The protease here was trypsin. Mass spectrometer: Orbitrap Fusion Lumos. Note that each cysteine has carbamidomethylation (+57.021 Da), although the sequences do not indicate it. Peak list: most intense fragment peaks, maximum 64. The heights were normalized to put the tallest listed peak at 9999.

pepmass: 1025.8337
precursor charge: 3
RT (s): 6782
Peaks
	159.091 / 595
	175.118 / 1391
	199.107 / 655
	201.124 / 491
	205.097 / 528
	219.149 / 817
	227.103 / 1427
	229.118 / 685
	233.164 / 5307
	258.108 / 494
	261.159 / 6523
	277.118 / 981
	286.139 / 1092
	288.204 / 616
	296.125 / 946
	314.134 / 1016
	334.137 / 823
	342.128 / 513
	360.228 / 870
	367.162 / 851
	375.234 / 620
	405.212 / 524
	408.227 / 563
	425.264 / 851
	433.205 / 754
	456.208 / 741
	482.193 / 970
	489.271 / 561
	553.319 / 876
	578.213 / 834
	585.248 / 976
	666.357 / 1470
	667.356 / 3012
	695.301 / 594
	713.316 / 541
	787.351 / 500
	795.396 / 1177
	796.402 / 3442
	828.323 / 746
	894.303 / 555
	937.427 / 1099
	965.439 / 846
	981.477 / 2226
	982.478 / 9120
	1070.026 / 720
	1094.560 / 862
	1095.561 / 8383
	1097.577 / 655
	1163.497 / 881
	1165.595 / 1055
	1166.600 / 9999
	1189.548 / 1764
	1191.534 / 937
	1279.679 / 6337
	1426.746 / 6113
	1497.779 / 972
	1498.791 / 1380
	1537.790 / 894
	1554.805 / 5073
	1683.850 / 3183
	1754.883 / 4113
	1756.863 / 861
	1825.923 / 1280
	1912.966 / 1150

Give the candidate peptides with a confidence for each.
{"IFVEGFEDPESAAEGAFLALWENQHLR": "confident, 99%"}

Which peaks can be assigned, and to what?
175.118 y1, 288.204 y2, 425.264 y3, 553.319 y4, 667.356 y5, 796.402 y6, 982.478 y7, 1095.561 y8, 1166.600 y9, 1279.679 y10, 1426.746 y11, 1497.779 y12, 1554.805 y13, 1683.850 y14, 1754.883 y15, 1825.923 y16, 1912.966 y17, 1070.026 y19^2+, 261.159 b2, 360.228 b3, 489.271 b4, 937.427 b8, 408.227 y3-NH3, 965.439 y7-NH3, 1537.790 y13-NH3, 233.164 a2, 199.107 int. PE-CO, 201.124 int. VE-CO, 205.097 int. GF, 227.103 int. PE, 229.118 int. VE, 258.108 int. AEG, 277.118 int. FE, 286.139 int. VEG, 296.125 int. PES-H2O, 314.134 int. PES, 334.137 int. EGF, 342.128 int. EDP, 433.205 int. FVEG, 456.208 int. PESAA, 585.248 int. PESAAE, 159.091 immonium W, 1498.791 y12 13C

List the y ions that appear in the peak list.
y1, y2, y3, y4, y5, y6, y7, y8, y9, y10, y11, y12, y13, y14, y15, y16, y17 and y19.

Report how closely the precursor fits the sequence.
Taking 1025.8331 as the calculated m/z, the error equals +0.6 ppm.